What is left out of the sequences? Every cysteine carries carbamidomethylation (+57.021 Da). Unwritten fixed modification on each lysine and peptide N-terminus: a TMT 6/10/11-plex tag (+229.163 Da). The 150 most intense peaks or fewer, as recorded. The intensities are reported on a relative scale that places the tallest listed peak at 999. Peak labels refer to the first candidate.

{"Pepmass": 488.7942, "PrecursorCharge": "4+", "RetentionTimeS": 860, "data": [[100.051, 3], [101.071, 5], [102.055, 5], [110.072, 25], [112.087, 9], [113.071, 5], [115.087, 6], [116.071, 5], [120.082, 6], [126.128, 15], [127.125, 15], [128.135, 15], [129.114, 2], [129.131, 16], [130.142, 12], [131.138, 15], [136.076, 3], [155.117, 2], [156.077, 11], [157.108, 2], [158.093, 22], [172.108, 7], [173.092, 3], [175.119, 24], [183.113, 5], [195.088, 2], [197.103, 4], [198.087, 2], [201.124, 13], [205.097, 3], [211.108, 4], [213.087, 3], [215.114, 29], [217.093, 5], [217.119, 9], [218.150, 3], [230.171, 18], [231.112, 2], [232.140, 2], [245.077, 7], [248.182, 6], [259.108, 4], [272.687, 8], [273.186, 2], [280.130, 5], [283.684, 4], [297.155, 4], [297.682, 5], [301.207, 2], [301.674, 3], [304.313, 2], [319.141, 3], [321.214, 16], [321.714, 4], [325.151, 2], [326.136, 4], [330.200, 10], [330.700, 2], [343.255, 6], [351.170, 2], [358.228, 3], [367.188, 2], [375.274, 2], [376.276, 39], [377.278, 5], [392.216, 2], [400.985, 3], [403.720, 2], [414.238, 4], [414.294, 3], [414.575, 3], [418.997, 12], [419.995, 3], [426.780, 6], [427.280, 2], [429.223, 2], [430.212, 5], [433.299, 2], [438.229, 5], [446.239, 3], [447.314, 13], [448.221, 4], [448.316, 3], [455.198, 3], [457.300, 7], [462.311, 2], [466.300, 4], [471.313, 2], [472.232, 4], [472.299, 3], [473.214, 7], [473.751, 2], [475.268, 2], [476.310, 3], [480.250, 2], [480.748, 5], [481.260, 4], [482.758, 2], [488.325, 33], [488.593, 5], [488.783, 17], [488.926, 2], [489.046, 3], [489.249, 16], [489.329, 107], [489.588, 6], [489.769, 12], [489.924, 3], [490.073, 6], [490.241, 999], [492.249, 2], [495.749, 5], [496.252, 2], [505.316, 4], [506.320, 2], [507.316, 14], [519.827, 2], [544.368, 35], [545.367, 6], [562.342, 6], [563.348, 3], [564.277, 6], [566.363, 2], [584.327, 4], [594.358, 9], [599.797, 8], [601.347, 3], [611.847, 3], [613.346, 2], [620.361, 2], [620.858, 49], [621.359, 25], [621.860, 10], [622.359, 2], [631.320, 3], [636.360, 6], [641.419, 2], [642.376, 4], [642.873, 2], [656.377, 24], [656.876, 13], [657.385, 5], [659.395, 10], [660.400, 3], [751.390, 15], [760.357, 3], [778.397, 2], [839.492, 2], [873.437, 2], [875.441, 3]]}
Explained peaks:
  376.28 y1
  447.31 y2
  544.37 y3
  272.69 y3++
  641.42 y4
  321.21 y4++
  426.78 b3++
  476.31 b4++
  519.83 b5++
  620.86 b7++
  656.38 b8++
  611.85 b7-H2O++
  101.07 Imm-Q
  110.07 Imm-H
  230.17 intact tag
  126.13 reporter
  127.13 reporter
  128.14 reporter
  129.13 reporter
  130.14 reporter
  131.14 reporter
  273.19 y3++ 13C
  321.71 y4++ 13C
  377.28 y1 13C
  427.28 b3++ 13C
  448.32 y2 13C
  545.37 y3 13C
  621.36 b7++ 13C
  621.86 b7++ 13C2
  622.36 b7++ 13C3
  656.88 b8++ 13C
Plausible peptides:
1. KHQVSSDAPPAK, almost certain, 99%
Molecular formula: C78[13C]12H149N20[15N]3O24
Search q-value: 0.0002
From protein: ATP-dependent RNA helicase (Ddx31, A6JTQ2)
Residues: 11-22
Neutral mass: 1951.148 Da

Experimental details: Sample: Rattus norvegicus. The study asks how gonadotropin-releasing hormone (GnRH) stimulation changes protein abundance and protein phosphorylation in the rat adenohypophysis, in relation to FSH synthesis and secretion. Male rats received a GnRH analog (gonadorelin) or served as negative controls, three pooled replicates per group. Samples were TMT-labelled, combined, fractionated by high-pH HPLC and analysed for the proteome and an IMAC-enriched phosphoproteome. Experimental condition: material: adenohypophysis; multiplexed conditions: negative control and GnRH (gonadorelin) treated. The proteins were cleaved with trypsin. MS/MS on Q Exactive HF, fragmentation by HCD.